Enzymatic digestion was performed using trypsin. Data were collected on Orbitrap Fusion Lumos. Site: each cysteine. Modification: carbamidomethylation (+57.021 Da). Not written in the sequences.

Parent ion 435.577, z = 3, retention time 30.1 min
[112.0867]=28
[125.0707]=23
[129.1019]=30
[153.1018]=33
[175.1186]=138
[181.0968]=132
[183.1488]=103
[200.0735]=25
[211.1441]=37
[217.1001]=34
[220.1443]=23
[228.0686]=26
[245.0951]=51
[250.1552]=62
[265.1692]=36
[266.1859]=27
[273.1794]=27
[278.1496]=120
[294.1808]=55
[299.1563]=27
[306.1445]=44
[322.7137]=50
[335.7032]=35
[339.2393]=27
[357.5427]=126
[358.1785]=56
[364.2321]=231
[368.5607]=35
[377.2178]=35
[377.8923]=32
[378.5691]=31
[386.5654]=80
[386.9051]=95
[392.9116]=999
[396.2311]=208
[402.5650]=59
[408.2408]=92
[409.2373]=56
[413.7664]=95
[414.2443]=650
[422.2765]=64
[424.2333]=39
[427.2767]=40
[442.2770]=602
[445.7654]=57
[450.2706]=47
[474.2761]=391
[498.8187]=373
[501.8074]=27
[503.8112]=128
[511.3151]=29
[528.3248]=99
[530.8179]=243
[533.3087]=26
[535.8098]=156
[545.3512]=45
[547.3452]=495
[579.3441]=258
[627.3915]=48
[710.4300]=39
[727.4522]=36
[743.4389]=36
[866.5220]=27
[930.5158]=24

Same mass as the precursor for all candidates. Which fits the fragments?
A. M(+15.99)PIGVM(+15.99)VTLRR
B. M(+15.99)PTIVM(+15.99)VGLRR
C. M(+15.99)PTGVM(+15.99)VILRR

M(+15.99)PIGVM(+15.99)VTLRR, choice A.

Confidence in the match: near certain, 99%
Matched peaks: [(112.09, "immonium R-NH3"), (175.12, "y1"), (181.10, "b2-CH4SO"), (217.10, "a2"), (245.10, "b2"), (273.18, "y4²⁺"), (294.18, "b3-CH4SO"), (322.71, "y5²⁺"), (358.18, "b3"), (364.23, "y6-CH4SO²⁺"), (386.57, "y10³⁺"), (396.23, "y6²⁺"), (413.77, "y7-CH4SO²⁺"), (414.24, "parent-CH4SO³⁺"), (427.28, "y3-NH3"), (442.28, "y8-CH4SO²⁺"), (445.77, "y7²⁺"), (450.27, "b5-CH4SO"), (474.28, "y8²⁺"), (498.82, "y9-CH4SO²⁺"), (528.32, "y4-NH3"), (530.82, "y9²⁺"), (545.35, "y4"), (547.35, "y10-CH4SO²⁺"), (579.34, "y10²⁺"), (627.39, "y5-NH3"), (727.45, "y6-CH4SO"), (930.52, "y8-NH3")]